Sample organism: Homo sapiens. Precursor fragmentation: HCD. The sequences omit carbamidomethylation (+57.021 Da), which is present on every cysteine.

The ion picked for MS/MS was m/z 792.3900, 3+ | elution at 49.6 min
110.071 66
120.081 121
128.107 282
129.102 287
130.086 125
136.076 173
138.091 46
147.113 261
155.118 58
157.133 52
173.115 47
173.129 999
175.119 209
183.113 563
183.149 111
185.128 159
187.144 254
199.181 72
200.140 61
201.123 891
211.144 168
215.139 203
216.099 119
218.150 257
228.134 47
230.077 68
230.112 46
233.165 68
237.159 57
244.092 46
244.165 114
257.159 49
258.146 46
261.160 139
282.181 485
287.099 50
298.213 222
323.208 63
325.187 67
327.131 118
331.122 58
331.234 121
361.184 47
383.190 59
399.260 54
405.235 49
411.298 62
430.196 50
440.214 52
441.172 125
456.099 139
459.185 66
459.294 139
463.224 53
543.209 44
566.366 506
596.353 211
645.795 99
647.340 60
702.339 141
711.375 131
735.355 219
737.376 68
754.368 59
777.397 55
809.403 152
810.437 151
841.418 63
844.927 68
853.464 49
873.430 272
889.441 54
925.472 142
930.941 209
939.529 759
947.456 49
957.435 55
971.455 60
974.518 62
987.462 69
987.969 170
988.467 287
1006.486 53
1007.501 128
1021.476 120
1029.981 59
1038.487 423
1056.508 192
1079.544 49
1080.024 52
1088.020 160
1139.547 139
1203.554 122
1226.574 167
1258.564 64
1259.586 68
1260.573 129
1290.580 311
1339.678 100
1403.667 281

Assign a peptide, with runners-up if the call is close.
VTVTNDGATILSM[+15.9949]MDVDHQIAK
Estimated confidence: 0.90
Other possibilities: VTVTNDGATILSMM[+15.9949]DVDHQIAK 0.05
Localization is not certain.

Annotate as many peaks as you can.
m/z 110.07: imm H
m/z 129.10: y1-H2O
m/z 130.09: y1-NH3
m/z 147.11: y1
m/z 157.13: int IA-CO
m/z 173.13: a2
m/z 183.11: b2-H2O
m/z 185.13: int IA
m/z 187.14: int TI-CO
m/z 200.14: y2-H2O
m/z 201.12: b2
m/z 215.14: int TI
m/z 216.10: int TN
m/z 218.15: y2
m/z 230.08: int ND
m/z 230.11: int GAT
m/z 244.09: int DGA
m/z 282.18: b3-H2O
m/z 287.10: int NDG
m/z 331.12: int TND
m/z 331.23: y3
m/z 399.26: int ATIL
m/z 430.20: int VTND
m/z 459.29: y4
m/z 596.35: y5
m/z 645.80: y11(2+)
m/z 702.34: y12(2+)
m/z 711.38: y6
m/z 809.40: y14(2+)
m/z 810.44: y7
m/z 841.42: b9-H2O
m/z 844.93: y15(2+)
m/z 873.43: y16(2+)
m/z 925.47: y8
m/z 930.94: y17(2+)
m/z 987.97: y18(2+)
m/z 988.47: y18(2+) 13C
m/z 1006.49: y19-CH4SO(2+)
m/z 1029.98: y19-NH3(2+)
m/z 1038.49: y19(2+)
m/z 1056.51: y9
m/z 1088.02: y20(2+)
m/z 1139.55: y10-CH4SO
m/z 1203.55: y10
m/z 1290.58: y11
m/z 1403.67: y12

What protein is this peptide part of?
T-complex protein 1 subunit epsilon (CCT5, P48643), residues 68 to 89.

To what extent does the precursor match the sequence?
We calculate m/z 792.3909, so the error is -1.1 ppm.

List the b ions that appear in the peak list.
b2.

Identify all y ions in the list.
y1, y2, y3, y4, y5, y6, y7, y8, y9, y10, y11, y12, y14, y15, y16, y17, y18, y19 and y20.